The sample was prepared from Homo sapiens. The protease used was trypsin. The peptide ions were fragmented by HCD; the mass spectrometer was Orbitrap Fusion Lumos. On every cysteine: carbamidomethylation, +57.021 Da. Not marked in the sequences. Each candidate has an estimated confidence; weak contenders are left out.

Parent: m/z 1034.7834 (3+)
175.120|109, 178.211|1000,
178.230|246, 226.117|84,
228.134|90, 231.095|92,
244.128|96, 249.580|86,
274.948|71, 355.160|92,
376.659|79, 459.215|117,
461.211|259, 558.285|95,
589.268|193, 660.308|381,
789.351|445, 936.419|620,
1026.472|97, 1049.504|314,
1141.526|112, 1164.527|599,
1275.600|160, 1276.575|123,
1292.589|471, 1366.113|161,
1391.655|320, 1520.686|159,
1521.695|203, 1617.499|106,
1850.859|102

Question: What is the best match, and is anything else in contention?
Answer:
* AATECMCNLAMSK[GG]EVQDLFEAQGNDR, probability 99%

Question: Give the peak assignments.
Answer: 175.12 [y_1]; 461.21 [y_4]; 589.27 [y_5]; 660.31 [y_6]; 789.35 [y_7]; 936.42 [y_8]; 1049.50 [y_9]; 1164.53 [y_10]; 1292.59 [y_11]; 1391.66 [y_12]; 1026.47 [y_17 2+]; 244.13 [b_3]; 1276.58 [y_21-H2O 2+]; 226.12 [b_3-H2O]; 355.16 [b_4-H2O]; 228.13 [internal NL]; 558.29 [internal SK[GG]EV]

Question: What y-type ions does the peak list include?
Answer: y1, y4, y5, y6, y7, y8, y9, y10, y11, y12 and y17.

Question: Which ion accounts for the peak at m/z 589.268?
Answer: That's y_5 at m/z 589.268, in other words the last 5 residues (QGNDR), charge 1+.

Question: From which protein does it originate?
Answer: Protein unc-45 homolog A (UNC45A, Q9H3U1), residues 794 to 819.